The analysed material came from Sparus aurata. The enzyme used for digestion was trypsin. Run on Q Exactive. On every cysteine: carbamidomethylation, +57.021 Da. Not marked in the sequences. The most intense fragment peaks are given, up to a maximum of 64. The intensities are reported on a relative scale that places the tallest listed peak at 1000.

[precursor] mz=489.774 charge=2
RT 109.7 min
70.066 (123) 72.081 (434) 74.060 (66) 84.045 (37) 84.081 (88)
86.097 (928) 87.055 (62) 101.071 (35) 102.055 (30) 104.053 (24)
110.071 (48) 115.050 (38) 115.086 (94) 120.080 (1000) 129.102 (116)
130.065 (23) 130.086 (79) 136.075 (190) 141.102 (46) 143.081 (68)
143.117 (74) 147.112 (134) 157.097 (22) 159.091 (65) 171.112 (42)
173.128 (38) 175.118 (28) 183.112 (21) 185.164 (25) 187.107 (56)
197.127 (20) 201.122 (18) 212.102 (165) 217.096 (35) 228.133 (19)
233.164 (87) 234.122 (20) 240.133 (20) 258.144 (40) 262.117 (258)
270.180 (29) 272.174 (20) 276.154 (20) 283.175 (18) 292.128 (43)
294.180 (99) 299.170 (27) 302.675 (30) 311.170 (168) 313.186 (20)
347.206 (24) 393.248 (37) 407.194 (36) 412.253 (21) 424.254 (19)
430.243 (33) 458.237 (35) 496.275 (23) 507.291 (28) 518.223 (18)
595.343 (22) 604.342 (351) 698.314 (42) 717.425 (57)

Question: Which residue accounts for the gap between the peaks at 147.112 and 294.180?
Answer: The interval measures 147.068 and matches phenylalanine (F), residue mass 147.068.

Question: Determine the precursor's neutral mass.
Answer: The neutral mass is 977.533 Da, from (m/z − 1.00728) × 2.

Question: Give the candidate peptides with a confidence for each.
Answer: GGFLPNVFK, probability 99%

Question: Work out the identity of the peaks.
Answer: Imm-P (70.066), Imm-V (72.081), Imm-K-NH3 (84.081), Imm-L/I (86.097), a2 (87.055), b2 (115.050), Imm-F (120.080), y1-H2O (129.102), y1-NH3 (130.086), y1 (147.112), internal PN (212.102), a3 (234.122), b3 (262.117), y2 (294.180), y5 2+ (302.675), internal PNV (311.170), y3 (393.248), internal LPNV (424.254), internal PNVF (458.237), y4 (507.291), y5 (604.342), y6 (717.425)

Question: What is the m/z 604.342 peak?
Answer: The ion at m/z 604.342 is y5, corresponding to the last 5 residues (PNVFK), charge 1+.

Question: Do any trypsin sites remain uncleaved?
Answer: No missed sites.

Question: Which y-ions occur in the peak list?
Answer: y1, y2, y3, y4, y5 and y6.

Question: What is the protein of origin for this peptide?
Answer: Si:ch211-175m2.5 (si:ch211-175m2.5, A0A671VQT3), residues 80 to 88.